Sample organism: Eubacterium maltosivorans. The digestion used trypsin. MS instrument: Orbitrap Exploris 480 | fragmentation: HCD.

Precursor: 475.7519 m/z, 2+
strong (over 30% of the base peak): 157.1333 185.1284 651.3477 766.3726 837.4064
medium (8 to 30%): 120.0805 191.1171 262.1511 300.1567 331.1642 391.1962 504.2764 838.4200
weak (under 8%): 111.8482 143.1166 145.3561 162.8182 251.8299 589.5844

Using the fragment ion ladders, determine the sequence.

The precursor is at m/z 475.7519, its charge is 2+, and its neutral mass is 949.489 Da.

y series, C-terminal end first, starting from the mass of water plus a proton (19.018):
y2 262.1511: +243.1333 = a gap consistent with D + K, or R + S
y3 391.1962: +129.0451 = E
y4 504.2764: +113.0802 = L/I
y5 651.3477: +147.0713 = F
y6 766.3726: +115.0249 = D
y7 837.4064: +71.0338 = A
From the end of the y ladder to the whole peptide (MH+): 113.09 = L/I

From the N-terminus, the b series, with one proton (1.007) as its origin:
b2 185.1284: +184.1211 = a gap consistent with A + L/I
b3 300.1567: +115.0283 = D

So far the sequence reads LADFLE[gap 243.1333], with masses in place of the unread parts. Leu and Ile weigh the same, so both are written L.

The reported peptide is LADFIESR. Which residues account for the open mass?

SR accounts for the 243.1333 gap (calc. 243.133).
Total: 949.487 Da calculated, 949.489 Da from the precursor.

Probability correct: 0.99
Fragment matches:
mz,ion
120.0805,imm. F
157.1333,a(2)
185.1284,b(2)
262.1511,y(2)
300.1567,b(3)
391.1962,y(3)
504.2764,y(4)
651.3477,y(5)
766.3726,y(6)
837.4064,y(7)